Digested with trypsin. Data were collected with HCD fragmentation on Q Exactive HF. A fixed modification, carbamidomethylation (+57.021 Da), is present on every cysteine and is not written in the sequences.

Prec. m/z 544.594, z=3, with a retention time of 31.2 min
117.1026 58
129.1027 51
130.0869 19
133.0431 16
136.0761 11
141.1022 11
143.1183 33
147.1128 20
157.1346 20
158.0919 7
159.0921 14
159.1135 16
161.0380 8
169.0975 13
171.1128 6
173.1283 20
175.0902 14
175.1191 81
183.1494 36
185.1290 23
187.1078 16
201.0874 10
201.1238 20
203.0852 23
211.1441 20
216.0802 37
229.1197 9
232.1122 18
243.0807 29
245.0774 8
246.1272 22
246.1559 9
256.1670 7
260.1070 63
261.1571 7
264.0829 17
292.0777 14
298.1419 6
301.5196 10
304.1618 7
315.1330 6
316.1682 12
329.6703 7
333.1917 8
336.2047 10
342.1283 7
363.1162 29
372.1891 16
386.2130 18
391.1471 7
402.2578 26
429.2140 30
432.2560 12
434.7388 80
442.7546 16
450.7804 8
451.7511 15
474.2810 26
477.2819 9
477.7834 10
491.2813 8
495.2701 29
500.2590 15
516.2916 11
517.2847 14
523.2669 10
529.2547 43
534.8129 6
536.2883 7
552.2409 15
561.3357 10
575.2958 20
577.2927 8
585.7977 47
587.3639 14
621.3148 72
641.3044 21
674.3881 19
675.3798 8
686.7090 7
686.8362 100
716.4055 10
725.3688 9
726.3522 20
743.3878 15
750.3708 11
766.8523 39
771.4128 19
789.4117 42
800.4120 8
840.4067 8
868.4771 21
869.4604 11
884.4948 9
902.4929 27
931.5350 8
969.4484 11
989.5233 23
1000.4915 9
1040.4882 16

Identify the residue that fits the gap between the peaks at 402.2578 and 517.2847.
The spacing comes out at 115.0269. That corresponds to aspartate (D), residue mass 115.0269.

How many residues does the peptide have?
The peptide has 14 residues.

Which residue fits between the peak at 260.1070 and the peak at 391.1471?
A residue mass of 131.0405, that of methionine (M), matches the observed gap of 131.0401.

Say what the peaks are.
175.1191 is y1 +R | 402.2578 is y3 +AR | 517.2847 is y4 +D | 429.2140 is y7++ +NPE | 529.2547 is y9++ +AE | 585.7977 is y10++ +I | 621.3148 is y11++ +A | 686.8362 is y12++ +M | 766.8523 is y13++ +C | 260.1070 is b2 +VC | 391.1471 is b3 +M | 158.0919 is y1-NH3 | 500.2590 is y4-NH3 | 725.3688 is y6-H2O | 726.3522 is y6-NH3 | 969.4484 is y8-NH3 | 232.1122 is a2 | 256.1670 is internal AIA | 315.1330 is internal AEN | 316.1682 is internal MAI | 342.1283 is internal PED | 363.1162 is internal CMA | 133.0431 is immonium C(cam)

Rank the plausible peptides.
  VCMAIAENPEDARR [0.99]
Likely interfering peptide: VVHADIDPAEIGKNR/3 at m/z 545.29, with 336.2047 is b3 | 474.2810 is y4 | 587.3639 is y5 | 716.4055 is y6 | 884.4948 is y8